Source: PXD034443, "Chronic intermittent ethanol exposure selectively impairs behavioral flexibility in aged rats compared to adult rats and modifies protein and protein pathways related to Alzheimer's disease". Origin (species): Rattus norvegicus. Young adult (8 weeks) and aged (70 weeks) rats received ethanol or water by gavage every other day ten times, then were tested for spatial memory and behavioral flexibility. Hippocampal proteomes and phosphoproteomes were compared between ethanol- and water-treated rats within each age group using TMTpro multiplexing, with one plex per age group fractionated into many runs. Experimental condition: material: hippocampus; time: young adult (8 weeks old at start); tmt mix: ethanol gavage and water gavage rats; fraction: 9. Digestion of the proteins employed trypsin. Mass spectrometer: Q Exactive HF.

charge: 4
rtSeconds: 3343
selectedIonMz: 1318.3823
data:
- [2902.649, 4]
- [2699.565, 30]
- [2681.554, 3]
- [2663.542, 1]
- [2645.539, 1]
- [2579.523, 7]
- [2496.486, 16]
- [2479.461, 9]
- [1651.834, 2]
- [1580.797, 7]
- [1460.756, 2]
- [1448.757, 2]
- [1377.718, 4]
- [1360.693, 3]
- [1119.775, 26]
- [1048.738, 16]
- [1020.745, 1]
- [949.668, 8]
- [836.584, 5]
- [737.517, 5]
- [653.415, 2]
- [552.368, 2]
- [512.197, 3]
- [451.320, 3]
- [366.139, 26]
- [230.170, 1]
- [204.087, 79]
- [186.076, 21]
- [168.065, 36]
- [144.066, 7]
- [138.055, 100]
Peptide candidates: {"(tmtpro)-K(tmtpro)VLVAPPSEEANTTK(tmtpro) plus an N-glycan near 2774 Da; its composition is open": "90%"}
Neutral mass: 5269.500 Da
Peak assignments: 451.320 -> y1; 552.368 -> y2; 653.415 -> y3; 1377.718 -> y10; 1448.757 -> y11; 737.517 -> b1; 836.584 -> b2; 949.668 -> b3; 1048.738 -> b4; 1119.775 -> b5; 1360.693 -> y10-NH3; 1020.745 -> a4; 138.055 -> HexNAc fragment oxonium; 144.066 -> HexNAc fragment oxonium; 168.065 -> HexNAc-2H2O oxonium; 186.076 -> HexNAc-H2O oxonium; 204.087 -> HexNAc oxonium; 366.139 -> HexHexNAc oxonium; 512.197 -> HexHexNAcFuc oxonium; 2496.486 -> Y0; 2699.565 -> Y1; 2902.649 -> Y2